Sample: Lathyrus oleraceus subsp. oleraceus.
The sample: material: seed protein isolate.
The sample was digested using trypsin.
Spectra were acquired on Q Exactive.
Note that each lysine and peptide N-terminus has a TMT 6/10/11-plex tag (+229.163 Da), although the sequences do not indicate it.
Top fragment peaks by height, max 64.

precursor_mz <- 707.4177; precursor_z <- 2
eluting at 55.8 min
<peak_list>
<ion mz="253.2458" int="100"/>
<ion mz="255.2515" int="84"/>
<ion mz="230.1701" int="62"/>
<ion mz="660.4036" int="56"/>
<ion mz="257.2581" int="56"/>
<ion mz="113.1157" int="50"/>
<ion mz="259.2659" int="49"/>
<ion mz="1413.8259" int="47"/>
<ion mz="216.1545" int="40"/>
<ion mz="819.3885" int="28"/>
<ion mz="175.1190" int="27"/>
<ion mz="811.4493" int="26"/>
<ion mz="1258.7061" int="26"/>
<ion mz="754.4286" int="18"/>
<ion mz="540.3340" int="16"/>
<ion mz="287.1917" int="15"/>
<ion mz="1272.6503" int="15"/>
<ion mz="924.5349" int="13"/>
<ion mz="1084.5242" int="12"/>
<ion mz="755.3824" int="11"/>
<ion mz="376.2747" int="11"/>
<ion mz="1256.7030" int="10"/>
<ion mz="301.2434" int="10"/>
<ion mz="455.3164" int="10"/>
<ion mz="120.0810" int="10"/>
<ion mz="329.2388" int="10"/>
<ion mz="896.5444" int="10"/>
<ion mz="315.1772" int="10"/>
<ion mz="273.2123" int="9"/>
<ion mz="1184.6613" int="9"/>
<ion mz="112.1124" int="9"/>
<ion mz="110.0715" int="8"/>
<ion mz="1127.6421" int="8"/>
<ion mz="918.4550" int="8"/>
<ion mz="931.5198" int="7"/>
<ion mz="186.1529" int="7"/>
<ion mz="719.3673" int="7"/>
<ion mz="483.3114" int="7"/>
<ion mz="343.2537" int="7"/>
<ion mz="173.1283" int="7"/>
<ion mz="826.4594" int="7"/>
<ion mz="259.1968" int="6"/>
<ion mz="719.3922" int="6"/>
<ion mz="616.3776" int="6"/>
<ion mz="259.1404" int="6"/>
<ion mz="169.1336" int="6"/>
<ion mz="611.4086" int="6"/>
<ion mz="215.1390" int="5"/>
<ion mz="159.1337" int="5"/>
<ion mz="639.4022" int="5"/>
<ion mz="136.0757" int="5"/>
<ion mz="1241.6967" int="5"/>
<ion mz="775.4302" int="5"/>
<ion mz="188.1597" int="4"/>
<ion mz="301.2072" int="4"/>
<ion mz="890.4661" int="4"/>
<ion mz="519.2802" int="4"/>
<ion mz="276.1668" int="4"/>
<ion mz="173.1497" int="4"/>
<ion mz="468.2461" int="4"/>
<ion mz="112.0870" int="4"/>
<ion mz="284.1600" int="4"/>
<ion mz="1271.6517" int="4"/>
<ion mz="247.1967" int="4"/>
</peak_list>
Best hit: GPVGVDGLLTTR
Confidence: almost certain, 99%
Molecular formula: C59[13C]4H109N16[15N]O19
Calculated monoisotopic mass: 1412.8190 Da
Precursor mass error: +1.3 ppm
Intensity explained: 35%
Measured neutral mass: 1412.821 Da
Order not fixed by the main ion series: P2-V3, L9-T10
Explained peaks: 175.1190 = y1; 276.1668 = y2; 660.4036 = y6; 775.4302 = y7; 931.5198 = y9; 1127.6421 = y11; 287.1917 = b1; 483.3114 = b3; 540.3340 = b4; 639.4022 = b5; 754.4286 = b6; 811.4493 = b7; 924.5349 = b8; 259.1404 = y2-NH3; 259.1968 = a1; 455.3164 = a3; 611.4086 = a5; 896.5444 = a8; 1413.8259 = prec; 468.2461 = internal PVGVD; 112.0870 = imm(R-NH3); 230.1701 = tag ion